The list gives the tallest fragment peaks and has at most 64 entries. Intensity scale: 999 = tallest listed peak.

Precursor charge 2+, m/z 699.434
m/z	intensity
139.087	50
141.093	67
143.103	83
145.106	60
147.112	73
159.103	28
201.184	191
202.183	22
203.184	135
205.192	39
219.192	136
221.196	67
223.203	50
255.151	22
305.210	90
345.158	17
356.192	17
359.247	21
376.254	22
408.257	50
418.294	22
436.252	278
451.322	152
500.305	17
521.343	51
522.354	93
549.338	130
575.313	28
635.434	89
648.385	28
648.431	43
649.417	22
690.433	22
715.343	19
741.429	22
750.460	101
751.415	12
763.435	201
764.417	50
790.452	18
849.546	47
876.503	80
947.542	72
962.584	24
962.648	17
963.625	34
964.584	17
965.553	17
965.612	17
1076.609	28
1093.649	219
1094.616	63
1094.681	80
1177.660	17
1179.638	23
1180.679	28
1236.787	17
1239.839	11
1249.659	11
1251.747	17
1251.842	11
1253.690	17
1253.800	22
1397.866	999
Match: [iTRAQ8plex]-MLVDLAK[iTRAQ8plex] (secure)
Monoisotopic mass: 1396.8573 Da
Intensity explained: 54%
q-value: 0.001
Protein match: Glucose-6-phosphate isomerase (GPI, P06744)
Order not shown by the fragments: none
Peak identities: y(1)+ +K[iTRAQ8plex] (451.322), y(2)+ +A (522.354), y(3)+ +L (635.434), y(4)+ +D (750.460), y(5)+ +V (849.546), b(1)+ +[iTRAQ8plex]-M (436.252), b(2)+ +L (549.338), b(4)+ +VD (763.435), b(5)+ +L (876.503), b(6)+ +A (947.542), a(1)+ (408.257), a(2)+ (521.343), prec-H2O++ (690.433), prec+ (1397.866), tag ion (305.210)

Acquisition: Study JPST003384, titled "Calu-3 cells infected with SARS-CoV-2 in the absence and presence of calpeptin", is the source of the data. Biological source: Homo sapiens. Conditions of this sample: strain: Calu-3; material: cells. The protease used was trypsin. The mass spectrometer used for acquisition was TripleTOF 5600.